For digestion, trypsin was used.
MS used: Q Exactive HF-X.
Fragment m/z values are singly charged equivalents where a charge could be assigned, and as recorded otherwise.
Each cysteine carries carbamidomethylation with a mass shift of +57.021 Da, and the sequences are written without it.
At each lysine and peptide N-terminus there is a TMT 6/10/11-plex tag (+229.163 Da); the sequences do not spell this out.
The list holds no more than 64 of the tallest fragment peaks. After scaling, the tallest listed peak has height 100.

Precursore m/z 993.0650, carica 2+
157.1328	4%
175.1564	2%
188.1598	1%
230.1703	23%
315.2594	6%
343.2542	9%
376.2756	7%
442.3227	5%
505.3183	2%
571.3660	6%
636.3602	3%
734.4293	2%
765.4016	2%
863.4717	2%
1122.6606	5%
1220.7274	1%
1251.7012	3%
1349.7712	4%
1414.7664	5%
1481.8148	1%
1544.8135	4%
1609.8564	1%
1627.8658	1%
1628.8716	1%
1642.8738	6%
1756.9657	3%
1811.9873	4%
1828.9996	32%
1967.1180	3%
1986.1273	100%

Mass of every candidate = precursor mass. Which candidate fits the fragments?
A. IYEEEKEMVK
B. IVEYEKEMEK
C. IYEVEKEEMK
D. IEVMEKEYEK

B (IVEYEKEMEK). How many b and y ions match? 4 for A, 16 for B, 12 for C and 7 for D.

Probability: 0.99
Fragment ions:
230.17,intact tag
315.26,a1+
343.25,b1+
376.28,y1+
442.32,b2+
505.32,y2+
571.37,b3+
636.36,y3+
734.43,b4+
765.40,y4+
863.47,b5+
1122.66,y5+
1220.73,b6+
1251.70,y6+
1349.77,b7+
1414.77,y7+
1609.86,b9+
1642.87,y9+